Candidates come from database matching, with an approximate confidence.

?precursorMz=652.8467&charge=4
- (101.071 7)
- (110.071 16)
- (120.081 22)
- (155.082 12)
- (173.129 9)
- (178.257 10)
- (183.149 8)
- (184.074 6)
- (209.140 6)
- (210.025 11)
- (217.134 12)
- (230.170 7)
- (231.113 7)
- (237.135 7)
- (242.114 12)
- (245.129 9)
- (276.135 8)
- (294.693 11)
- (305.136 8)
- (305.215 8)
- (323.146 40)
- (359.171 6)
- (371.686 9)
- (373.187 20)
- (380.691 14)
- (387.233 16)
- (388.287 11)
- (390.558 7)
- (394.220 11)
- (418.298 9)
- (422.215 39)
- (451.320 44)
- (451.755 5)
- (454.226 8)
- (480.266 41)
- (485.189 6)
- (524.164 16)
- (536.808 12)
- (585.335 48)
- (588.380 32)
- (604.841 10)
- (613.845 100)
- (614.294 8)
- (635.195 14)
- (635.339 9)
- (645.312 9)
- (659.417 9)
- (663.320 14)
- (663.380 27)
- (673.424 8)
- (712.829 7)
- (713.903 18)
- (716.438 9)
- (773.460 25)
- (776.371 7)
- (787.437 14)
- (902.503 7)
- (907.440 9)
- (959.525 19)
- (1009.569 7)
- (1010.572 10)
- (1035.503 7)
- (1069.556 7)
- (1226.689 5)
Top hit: GQHVPGSPFQFTVGPLGEGGAHK[TMTpro]
Chance of being right: 99%
Also possible: n/a
Modified residues: a TMTpro tag on K23 | Cleavages seen: 18 of 22 | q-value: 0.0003 | Measured neutral mass: 2607.358 Da | Order not shown by the fragments: G1-H3, P5-S7
Fragment matches:
- 613.845: y10 2+
- 585.335: y9 2+
- 451.320: y1
- 480.266: y7 2+
- 323.146: b3
- 422.215: b4
- 588.380: y2
- 663.380: y11 2+
- 773.460: y5
- 120.081: immonium F
- 373.187: PFQ internal
- 959.525: y7
- 713.903: y12 2+
- 387.233: y5 2+
- 110.071: immonium H
- 380.691: b8 2+
- 787.437: y13 2+
- 663.320: b7
- 536.808: y8 2+
- 155.082: PG internal
- 217.134: PF-CO internal
- 242.114: PGS internal
- 394.220: a4
- 294.693: y2 2+
- 604.841: y10-H2O 2+
- 716.438: y4
- 659.417: y3
- 245.129: PF internal
- 371.686: b8-H2O 2+
- 907.440: b9
- 645.312: b7-H2O
- 305.136: b3-H2O
- 305.215: intact tag
- 614.294: PGSPFQ internal
- 454.226: b9 2+
- 276.135: FQ internal
- 101.071: immonium Q
- 237.135: HV internal
- 1035.503: b10
- 902.503: y6
- 390.558: y9 3+
- 209.140: HV-CO internal
- 1226.689: y10
- 451.755: y6 2+

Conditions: The analysed material came from Mus musculus. Experimental condition: material: heart. Digested with trypsin. Fragmentation was carried out by HCD, with Orbitrap Fusion Lumos as the instrument.